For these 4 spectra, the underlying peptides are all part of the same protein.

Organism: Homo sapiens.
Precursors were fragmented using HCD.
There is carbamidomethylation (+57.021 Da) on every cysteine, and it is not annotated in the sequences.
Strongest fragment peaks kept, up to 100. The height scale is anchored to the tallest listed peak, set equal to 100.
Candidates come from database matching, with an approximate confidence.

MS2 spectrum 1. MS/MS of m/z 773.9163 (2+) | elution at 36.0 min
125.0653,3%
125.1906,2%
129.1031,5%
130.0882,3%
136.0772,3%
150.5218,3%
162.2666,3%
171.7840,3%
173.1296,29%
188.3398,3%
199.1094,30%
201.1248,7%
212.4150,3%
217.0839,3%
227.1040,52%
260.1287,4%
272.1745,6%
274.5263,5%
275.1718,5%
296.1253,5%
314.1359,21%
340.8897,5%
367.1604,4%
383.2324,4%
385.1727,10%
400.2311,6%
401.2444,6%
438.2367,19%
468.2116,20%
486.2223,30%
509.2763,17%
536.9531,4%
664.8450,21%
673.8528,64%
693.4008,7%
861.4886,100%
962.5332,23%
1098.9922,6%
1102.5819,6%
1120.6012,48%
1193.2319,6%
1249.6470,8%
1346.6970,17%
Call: TVPESATPAALAYAGK
Match probability: 0.99
What each peak is:
129.1031	y1-H2O
130.0882	y1-NH3
136.0772	immonium Y
173.1296	a2
199.1094	int TP
201.1248	b2
217.0839	int ES
227.1040	int PE
275.1718	y3
296.1253	int PES-H2O
314.1359	int PES
385.1727	int PESA
438.2367	y4
486.2223	int PESAT
509.2763	y5
664.8450	y14-H2O++
673.8528	y14++
693.4008	y7
861.4886	y9
962.5332	y10
1102.5819	y12-H2O
1120.6012	y12
1249.6470	y13
1346.6970	y14

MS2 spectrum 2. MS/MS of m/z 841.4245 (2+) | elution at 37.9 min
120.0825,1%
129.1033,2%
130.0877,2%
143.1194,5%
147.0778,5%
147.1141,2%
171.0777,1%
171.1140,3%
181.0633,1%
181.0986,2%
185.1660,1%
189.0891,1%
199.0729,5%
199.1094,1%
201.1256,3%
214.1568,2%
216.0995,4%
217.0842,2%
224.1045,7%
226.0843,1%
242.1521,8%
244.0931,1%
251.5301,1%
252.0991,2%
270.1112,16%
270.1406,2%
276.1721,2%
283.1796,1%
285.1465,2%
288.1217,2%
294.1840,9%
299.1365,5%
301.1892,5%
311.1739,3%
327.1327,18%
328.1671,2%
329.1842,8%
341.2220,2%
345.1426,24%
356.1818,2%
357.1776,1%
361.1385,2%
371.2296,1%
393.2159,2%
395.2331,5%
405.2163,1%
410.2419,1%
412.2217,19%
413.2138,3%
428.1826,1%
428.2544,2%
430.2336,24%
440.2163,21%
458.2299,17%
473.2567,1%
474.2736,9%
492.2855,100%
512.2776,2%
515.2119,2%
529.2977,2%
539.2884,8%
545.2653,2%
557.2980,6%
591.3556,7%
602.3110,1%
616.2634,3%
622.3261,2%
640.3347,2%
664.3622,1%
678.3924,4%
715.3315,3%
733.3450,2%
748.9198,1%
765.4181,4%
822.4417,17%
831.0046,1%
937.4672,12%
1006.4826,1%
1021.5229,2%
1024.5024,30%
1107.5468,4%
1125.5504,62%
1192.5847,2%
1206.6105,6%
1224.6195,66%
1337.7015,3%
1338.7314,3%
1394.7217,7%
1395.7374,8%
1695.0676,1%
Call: ESAGIVTSDGSSVPTFK
Match probability: 0.99
What each peak is:
120.0825	immonium F
129.1033	y1-H2O
130.0877	y1-NH3
143.1194	int GI-CO
147.1141	y1
171.1140	int GI
181.0986	int PT-H2O
189.0891	a2
199.0729	b2-H2O
199.1094	int PT
201.1256	int VT
216.0995	int SAG
217.0842	b2
242.1521	int AGI
270.1112	b3-H2O
276.1721	y2-H2O
288.1217	b3
294.1840	y2
327.1327	b4-H2O
329.1842	int SAGI
341.2220	int AGIV
345.1426	b4
361.1385	int TSDG
371.2296	int GIVT
395.2331	y3
430.2336	a5
440.2163	b5-H2O
458.2299	b5
474.2736	y4-H2O
492.2855	y4
539.2884	b6-H2O
557.2980	b6
591.3556	y5
640.3347	b7-H2O
678.3924	y6
765.4181	y7
822.4417	y8
937.4672	y9
1006.4826	y10-H2O
1024.5024	y10
1107.5468	y11-H2O
1125.5504	y11
1206.6105	y12-H2O
1224.6195	y12
1337.7015	y13
1394.7217	y14

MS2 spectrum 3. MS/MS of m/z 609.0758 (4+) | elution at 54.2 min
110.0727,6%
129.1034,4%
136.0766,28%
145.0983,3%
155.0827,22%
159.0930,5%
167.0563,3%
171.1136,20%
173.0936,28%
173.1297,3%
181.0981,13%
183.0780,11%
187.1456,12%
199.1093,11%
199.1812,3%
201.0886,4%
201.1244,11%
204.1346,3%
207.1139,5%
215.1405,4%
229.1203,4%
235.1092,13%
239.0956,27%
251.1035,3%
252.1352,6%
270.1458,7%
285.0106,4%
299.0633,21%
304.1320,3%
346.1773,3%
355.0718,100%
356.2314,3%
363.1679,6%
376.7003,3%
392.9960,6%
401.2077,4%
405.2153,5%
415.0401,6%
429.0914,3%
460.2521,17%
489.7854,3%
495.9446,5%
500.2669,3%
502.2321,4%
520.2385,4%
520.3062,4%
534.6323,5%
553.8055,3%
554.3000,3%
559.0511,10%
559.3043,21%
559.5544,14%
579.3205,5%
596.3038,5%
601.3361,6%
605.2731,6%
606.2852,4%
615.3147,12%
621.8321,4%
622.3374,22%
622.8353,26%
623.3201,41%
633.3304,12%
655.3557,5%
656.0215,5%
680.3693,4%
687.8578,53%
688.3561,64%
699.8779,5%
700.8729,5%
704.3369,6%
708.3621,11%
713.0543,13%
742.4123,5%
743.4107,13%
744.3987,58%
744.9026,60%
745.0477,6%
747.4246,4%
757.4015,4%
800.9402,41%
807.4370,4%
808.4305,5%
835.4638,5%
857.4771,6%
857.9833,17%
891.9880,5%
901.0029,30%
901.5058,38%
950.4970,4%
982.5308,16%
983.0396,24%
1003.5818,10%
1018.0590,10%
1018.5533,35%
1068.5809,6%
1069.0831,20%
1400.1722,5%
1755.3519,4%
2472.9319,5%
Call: EAPTAYSLLIMHRDVIYAVRD
Match probability: 0.99
What each peak is:
110.0727	immonium H
136.0766	immonium Y
173.0936	a2
183.0780	b2-H2O
201.0886	b2
270.1458	a3
460.2521	y4
553.8055	y9++
559.0511	y19++++
559.3043	y19++++ M+1
559.5544	y19++++ M+2
606.2852	y5-NH3
622.3374	y10++
622.8353	y10++ M+1
623.3201	y5
633.3304	int PTAYSL
655.3557	y16+++
687.8578	y11++
688.3561	y11++ M+1
744.3987	y12++
744.9026	y12++ M+1
800.9402	y13++
835.4638	y7
857.4771	y14++
891.9880	y15-H2O++
901.0029	y15++
901.5058	y15++ M+1
950.4970	y8
982.5308	y16++
983.0396	y16++ M+1
1018.0590	y17++
1068.5809	y18++

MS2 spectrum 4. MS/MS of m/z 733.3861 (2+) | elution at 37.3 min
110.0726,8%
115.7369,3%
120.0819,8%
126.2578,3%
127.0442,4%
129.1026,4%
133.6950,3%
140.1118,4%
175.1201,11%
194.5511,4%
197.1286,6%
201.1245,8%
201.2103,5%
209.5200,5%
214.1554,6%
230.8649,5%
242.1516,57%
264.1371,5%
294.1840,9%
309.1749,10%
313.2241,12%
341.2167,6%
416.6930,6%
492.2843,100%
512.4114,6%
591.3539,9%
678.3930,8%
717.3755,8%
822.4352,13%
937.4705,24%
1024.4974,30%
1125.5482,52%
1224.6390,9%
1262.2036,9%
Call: AGIVTSDGSSVPTFK
Match probability: 0.99
What each peak is:
120.0819	immonium F
129.1026	y1-H2O
197.1286	int VP
201.1245	int VT
214.1554	a3
242.1516	b3
294.1840	y2
313.2241	a4
341.2167	b4
492.2843	y4
591.3539	y5
678.3930	y6
822.4352	y8
937.4705	y9
1024.4974	y10
1125.5482	y11
1224.6390	y12

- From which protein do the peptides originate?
  Amidophosphoribosyltransferase (PPAT, Q06203).

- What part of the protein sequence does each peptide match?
  ESAGIVTSDGSSVPTFK (46-62), AGIVTSDGSSVPTFK (48-62), EAPTAYSLLIMHRDVIYAVRD (179-199), TVPESATPAALAYAGK (323-338).

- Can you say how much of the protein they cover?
  54/517 residues (10%).